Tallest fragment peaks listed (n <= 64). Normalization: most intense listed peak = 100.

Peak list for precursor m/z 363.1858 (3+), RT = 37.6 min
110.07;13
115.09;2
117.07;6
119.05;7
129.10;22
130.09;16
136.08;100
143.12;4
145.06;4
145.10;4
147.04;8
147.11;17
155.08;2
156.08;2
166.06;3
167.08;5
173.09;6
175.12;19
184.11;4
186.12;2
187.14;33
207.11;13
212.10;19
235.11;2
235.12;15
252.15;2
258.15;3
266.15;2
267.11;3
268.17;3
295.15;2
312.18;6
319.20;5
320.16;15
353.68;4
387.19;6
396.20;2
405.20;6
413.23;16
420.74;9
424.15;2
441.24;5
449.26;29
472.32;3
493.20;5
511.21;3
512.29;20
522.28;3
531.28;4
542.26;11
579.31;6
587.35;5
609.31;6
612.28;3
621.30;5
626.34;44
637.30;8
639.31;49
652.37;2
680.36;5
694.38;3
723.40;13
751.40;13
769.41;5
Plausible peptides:
  YATIPHEEK 99%
PTMs: none
Chemical formula: C49H74N12O16
Theoretical neutral mass: 1086.5346 Da
Mass error: +0.9 ppm
Matched intensity: 42%
Residues whose order the peaks leave open: Y1-A2, T3-I4
Annotation: 136.08 = immonium Y, 639.31 = y5, 129.10 = y1-H2O, 147.11 = y1, 130.09 = y1-NH3, 320.16 = y5²⁺, 207.11 = a2, 110.07 = immonium H, 542.26 = y4, 387.19 = y3-H2O, 405.20 = y3, 493.20 = PHEE internal, 621.30 = y5-H2O, 258.15 = y2-H2O, 235.11 = b2

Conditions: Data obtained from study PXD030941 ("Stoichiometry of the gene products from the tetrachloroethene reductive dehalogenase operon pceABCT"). The sample was taken from Dehalobacter restrictus. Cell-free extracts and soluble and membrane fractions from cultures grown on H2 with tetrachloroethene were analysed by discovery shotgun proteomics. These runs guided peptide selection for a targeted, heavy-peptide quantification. Proteins were subjected to digestion with trypsin. Instrument: Orbitrap Exploris 480, HCD.